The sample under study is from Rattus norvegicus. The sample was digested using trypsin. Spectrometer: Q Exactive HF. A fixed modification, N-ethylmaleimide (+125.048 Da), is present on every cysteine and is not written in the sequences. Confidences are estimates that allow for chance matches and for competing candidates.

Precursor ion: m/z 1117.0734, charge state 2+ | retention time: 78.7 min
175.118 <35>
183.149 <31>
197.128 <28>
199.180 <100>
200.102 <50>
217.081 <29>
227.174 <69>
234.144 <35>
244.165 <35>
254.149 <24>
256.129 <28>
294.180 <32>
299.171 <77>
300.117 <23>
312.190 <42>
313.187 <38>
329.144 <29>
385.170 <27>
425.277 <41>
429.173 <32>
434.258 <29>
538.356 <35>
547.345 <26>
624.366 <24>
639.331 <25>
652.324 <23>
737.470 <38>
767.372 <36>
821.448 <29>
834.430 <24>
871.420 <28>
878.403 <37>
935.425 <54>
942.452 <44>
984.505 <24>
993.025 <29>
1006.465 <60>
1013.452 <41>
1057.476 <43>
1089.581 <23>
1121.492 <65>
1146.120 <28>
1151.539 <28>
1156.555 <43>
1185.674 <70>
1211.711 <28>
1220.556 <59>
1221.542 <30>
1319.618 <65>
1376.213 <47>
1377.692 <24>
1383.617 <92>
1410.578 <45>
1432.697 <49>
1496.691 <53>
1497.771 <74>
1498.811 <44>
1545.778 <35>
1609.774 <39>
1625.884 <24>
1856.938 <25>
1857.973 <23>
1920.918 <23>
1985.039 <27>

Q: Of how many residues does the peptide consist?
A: It contains 20 residues.

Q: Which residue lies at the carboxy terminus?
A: Arginine, i.e. R.

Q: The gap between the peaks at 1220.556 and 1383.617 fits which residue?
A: A gap of 163.061 fits tyrosine (Y), residue mass 163.063.

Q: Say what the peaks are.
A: 1383.617 (y12), 1121.492 (y10), 1319.618 (y12-CH4SO), 1006.465 (y9), 1220.556 (y11), 935.425 (y8), 1496.691 (y13), 1432.697 (y13-CH4SO), 1156.555 (y11-CH4SO), 312.190 (internal PTL), 425.277 (internal PTLL), 1609.774 (y14), 313.187 (b3), 878.403 (y7), 538.356 (internal PTLLL), 175.118 (y1), 294.180 (internal PTL-H2O), 871.420 (y8-CH4SO), 1985.039 (y18-CH4SO), 385.170 (internal GPET), 624.366 (b6)

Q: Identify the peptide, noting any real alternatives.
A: {"IAQPTLLLYVDAGPETM[Oxidation]TQR": 0.90}

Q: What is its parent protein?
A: Adenylate kinase isoenzyme 1 (Ak1, P39069), residues 109 to 128 (shared; other genes: 1).

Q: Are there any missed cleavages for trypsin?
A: No missed cleavages.